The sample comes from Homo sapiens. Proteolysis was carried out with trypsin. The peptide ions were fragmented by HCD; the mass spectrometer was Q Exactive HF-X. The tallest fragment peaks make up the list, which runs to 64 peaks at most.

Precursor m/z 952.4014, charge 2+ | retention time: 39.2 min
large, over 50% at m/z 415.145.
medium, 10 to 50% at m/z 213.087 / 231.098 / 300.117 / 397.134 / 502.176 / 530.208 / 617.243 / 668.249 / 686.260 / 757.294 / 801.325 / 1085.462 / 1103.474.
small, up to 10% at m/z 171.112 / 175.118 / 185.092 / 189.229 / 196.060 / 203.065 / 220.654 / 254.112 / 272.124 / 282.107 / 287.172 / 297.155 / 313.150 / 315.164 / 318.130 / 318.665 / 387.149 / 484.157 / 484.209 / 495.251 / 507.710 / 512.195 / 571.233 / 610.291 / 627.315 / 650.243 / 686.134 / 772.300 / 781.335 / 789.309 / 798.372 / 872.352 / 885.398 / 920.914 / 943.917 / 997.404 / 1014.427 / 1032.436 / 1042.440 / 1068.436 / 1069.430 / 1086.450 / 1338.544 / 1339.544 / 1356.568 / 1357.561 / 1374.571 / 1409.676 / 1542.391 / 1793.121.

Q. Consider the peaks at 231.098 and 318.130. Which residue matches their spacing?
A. Between the peaks lies a gap of 87.032, matching serine (S), for which the residue mass is 87.032.

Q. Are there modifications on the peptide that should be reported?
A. Yes, report oxidation on M11.

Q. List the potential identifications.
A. LGGSPTNGNSM(ox)APSSPDSDP
Confidence: very high

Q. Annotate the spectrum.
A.
y4-H2O 415.145
y5 530.208
y7-H2O 686.260
y8 801.325
y2-H2O 213.087
y3-H2O 300.117
b12 1103.474
y2 231.098
y6 617.243
b12-H2O 1085.462
b12-NH3 1086.450
b15-NH3 1357.561
internal SP 185.092
y9 872.352
b15 1374.571
b4 315.164
internal PSS 272.124
b15-H2O 1356.568
internal PSS-H2O 254.112
y5-H2O 512.195
b9-NH3 781.335
b11-H2O 1014.427
b4-H2O 297.155
internal DS 203.065
internal PTN 313.150
b7 627.315
b10 885.398
internal SSPD 387.149
b2 171.112
y3 318.130
internal PSSPDS 571.233
b9 798.372
a4 287.172
b6-H2O 495.251
b11 1032.436
b7-NH3 610.291